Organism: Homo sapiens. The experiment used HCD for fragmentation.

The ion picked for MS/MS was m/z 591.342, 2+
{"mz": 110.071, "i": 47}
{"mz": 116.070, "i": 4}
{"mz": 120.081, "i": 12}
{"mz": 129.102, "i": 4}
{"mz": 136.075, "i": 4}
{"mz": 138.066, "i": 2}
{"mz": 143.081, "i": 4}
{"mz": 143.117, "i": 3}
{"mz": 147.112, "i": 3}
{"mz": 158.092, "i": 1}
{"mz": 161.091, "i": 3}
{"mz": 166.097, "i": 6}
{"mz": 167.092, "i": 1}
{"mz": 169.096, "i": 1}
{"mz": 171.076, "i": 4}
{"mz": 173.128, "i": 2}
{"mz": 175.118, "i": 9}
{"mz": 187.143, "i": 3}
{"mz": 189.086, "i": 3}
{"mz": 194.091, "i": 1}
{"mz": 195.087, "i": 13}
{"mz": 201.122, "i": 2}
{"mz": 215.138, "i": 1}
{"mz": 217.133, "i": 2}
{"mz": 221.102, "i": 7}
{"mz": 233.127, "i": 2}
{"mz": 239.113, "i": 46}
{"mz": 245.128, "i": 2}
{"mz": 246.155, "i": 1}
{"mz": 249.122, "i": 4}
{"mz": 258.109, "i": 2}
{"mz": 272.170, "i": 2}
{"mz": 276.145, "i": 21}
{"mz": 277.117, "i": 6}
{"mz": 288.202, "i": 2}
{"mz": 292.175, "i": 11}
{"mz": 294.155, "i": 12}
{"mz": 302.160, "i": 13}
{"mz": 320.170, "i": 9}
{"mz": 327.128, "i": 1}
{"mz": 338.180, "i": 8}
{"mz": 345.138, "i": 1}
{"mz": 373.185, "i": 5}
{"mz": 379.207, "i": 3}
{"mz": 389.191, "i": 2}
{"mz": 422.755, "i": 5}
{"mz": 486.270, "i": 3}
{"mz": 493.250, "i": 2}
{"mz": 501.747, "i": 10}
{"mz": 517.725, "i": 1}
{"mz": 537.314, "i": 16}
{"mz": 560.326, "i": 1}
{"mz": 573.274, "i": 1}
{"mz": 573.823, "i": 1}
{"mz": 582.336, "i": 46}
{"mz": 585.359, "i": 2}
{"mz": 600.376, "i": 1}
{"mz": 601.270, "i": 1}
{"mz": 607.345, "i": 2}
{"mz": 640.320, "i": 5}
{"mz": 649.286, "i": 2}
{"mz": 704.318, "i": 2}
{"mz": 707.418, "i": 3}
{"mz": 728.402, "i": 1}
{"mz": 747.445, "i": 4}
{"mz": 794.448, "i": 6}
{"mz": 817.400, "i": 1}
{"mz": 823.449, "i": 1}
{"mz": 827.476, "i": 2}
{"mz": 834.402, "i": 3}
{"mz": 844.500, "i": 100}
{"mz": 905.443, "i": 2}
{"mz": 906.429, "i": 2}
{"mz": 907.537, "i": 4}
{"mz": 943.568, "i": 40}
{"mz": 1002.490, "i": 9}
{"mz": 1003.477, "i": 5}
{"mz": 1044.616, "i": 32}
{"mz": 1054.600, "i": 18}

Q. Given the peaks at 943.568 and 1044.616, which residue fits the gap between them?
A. The distance between the peaks is 101.048, which fits the residue mass of threonine (T), 101.048.

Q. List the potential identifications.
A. HTVPFQLLAR
Match probability: 0.99
Other contenders: n/a

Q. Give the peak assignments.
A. y(1) 175.12 | y(2) 246.16 | y(5) 600.38 | y(6) 747.45 | y(7) 844.50 | y(7)^2+ 422.76 | y(8) 943.57 | y(9) 1044.62 | b(2) 239.11 | b(3) 338.18 | b(7) 823.45 | y(1)-NH3 158.09 | y(7)-NH3 827.48 | b(2)-H2O 221.10 | b(3)-H2O 320.17 | p-H2O^2+ 582.34 | internal TV-CO 173.13 | internal TV 201.12 | internal PF-CO 217.13 | internal PF 245.13 | internal PFQ 373.19 | internal PFQL 486.27 | imm(H) 110.07 | imm(F) 120.08

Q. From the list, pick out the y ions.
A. y1, y2, y5, y6, y7, y8 and y9.